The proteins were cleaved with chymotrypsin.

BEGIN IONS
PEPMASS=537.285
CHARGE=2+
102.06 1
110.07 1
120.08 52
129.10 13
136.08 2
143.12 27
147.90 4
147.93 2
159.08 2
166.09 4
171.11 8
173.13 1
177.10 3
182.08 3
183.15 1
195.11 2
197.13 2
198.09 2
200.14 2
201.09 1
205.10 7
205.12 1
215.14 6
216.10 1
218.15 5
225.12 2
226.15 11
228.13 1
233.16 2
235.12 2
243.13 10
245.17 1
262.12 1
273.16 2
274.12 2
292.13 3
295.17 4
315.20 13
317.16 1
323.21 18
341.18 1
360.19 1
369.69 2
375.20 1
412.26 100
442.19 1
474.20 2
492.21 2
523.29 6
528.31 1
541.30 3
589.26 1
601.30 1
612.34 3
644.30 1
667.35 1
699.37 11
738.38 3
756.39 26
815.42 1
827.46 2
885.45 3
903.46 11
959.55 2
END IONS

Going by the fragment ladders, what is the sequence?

Precursor at m/z 537.285 and 2+, hence neutral mass 1072.555 Da.

y ladder (C-terminus first), start = water + proton (19.018):
y2 218.15: +199.13 = maybe A + K; order not shown
y3 315.20: +97.05 = P
y4 412.26: +97.06 = P
y5 541.30: +129.04 = E
y6 612.34: +71.04 = A
y7 699.37: +87.03 = S
y8 756.39: +57.02 = G
y9 903.46: +147.07 = F
Final y -> MH+: 170.10 = maybe A + V, or G + L/I; order not shown

b series (read from the N-terminus; start 1.007, a proton):
b2 171.11: +170.10 = maybe A + V, or G + L/I; order not shown
b4 375.20: +204.09 = maybe F + G; order not shown

These singly charged ions give only part of the sequence: {170.10}FGSAEPP{199.13}.

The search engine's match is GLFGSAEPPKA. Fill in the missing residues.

170.10 Da is GL, whose residues add up to 170.106.
199.13 Da is KA, whose residues add up to 199.132.
The peptide's calculated mass is 1072.555 Da.

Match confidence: 99%
Assignments:
y2 218.15
y3 315.20
y4 412.26
y5 541.30
y6 612.34
y7 699.37
y8 756.39
y9 903.46
b2 171.11
b4 375.20
y2-H2O 200.14
y5-H2O 523.29
y7-H2O++ 341.18
y8-H2O 738.38
y8-H2O++ 369.69
y9-H2O 885.45
b7-H2O 644.30
a2 143.12
int. SA 159.08
int. FG-CO 177.10
int. PP 195.11
int. GSA-H2O 198.09
int. AE 201.09
int. FG 205.10
int. GSA 216.10
int. PK 226.15
int. FGS-H2O 274.12
int. FGS 292.13
int. PPK 323.21
Imm-E 102.06
Imm-F 120.08